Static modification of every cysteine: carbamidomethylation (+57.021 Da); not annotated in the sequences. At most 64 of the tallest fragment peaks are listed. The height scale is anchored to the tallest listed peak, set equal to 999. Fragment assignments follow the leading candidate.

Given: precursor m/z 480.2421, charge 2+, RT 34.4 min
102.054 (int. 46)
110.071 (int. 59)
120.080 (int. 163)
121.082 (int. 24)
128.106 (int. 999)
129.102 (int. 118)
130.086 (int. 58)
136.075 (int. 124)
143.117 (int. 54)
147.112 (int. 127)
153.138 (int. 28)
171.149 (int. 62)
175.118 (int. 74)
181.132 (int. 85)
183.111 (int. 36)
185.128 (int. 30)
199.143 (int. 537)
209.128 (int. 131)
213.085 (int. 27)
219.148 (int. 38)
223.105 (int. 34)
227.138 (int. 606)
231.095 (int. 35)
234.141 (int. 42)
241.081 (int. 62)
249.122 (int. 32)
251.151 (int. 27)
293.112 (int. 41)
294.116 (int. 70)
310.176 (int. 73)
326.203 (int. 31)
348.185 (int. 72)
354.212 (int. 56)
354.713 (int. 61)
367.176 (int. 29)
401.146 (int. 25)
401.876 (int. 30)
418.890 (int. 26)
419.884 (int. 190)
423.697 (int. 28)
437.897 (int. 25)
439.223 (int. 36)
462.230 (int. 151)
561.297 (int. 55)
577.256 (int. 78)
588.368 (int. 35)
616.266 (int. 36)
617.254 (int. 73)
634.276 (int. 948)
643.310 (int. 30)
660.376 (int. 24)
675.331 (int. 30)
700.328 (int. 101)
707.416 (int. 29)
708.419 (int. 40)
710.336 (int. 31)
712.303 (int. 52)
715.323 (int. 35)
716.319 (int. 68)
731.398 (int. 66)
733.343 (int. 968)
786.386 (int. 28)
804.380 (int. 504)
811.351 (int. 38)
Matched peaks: 128.11: a1, 733.34: y7, 634.28: y6, 227.14: b2, 199.14: a2, 804.38: y8, 462.23: y4, 209.13: b2-H2O, 147.11: y1, 129.10: y1-H2O, 577.26: y5, 617.25: y6-NH3, 348.19: y3, 716.32: y7-NH3, 130.09: y1-NH3, 234.14: y2, 616.27: y6-H2O, 223.11: y4-NH3++, 326.20: b3, 367.18: y7++
Likeliest peptide: (ac)-LAVGDNNSK
Conf.: 0.99
Next best: none
Formula: C39H66N12O16; Explained intensity: 71%; Backbone bonds with an ion: 8 of 8; Protein: Ras GTPase-activating-like protein IQGAP1 (IQGAP1, P46940); Residues: 676-684; Organism: Homo sapiens; Stretches of unproven order: none

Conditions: Origin (species): Homo sapiens. Digest: trypsin. Fragmented using HCD.